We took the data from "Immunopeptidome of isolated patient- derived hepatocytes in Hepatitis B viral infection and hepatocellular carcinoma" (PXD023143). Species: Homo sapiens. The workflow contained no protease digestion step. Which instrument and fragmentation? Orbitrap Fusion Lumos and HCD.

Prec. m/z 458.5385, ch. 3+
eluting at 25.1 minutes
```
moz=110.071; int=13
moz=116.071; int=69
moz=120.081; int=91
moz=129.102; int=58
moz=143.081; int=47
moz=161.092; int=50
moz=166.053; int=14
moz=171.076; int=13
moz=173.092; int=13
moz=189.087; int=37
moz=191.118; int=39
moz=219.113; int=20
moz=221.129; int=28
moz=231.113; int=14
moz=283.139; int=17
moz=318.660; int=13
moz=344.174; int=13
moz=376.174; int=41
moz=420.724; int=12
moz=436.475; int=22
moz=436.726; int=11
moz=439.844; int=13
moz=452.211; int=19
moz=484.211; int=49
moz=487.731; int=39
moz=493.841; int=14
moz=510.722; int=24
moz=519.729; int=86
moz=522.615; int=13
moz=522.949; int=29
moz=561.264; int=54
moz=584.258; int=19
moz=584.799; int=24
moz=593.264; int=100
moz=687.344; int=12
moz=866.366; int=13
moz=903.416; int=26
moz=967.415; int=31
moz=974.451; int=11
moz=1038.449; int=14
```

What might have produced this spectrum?
STFATDDRKEGM(+15.99)
Estimated confidence: 99%

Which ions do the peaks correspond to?
166.053  y(1)
318.660  y(5)^2+
376.174  y(6)^2+
866.366  y(7)
967.415  y(8)
484.211  y(8)^2+
1038.449  y(9)
519.729  y(9)^2+
593.264  y(10)^2+
189.087  b(2)
687.344  y(6)-CH4SO
344.174  y(6)-CH4SO^2+
903.416  y(8)-CH4SO
452.211  y(8)-CH4SO^2+
974.451  y(9)-CH4SO
487.731  y(9)-CH4SO^2+
510.722  y(9)-H2O^2+
561.264  y(10)-CH4SO^2+
584.258  y(10)-H2O^2+
171.076  b(2)-H2O
161.092  a(2)
173.092  int. AT
191.118  int. FA-CO
219.113  int. FA
120.081  imm(F)

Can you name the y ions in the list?
y1, y5, y6, y7, y8, y9 and y10.

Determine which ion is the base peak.
It is y(10)^2+ at m/z 593.264: the last 10 residues (FATDDRKEGM), charge 2+.

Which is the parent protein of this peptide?
Enoyl-CoA hydratase, mitochondrial (ECHS1, P30084), residues 265 to 276.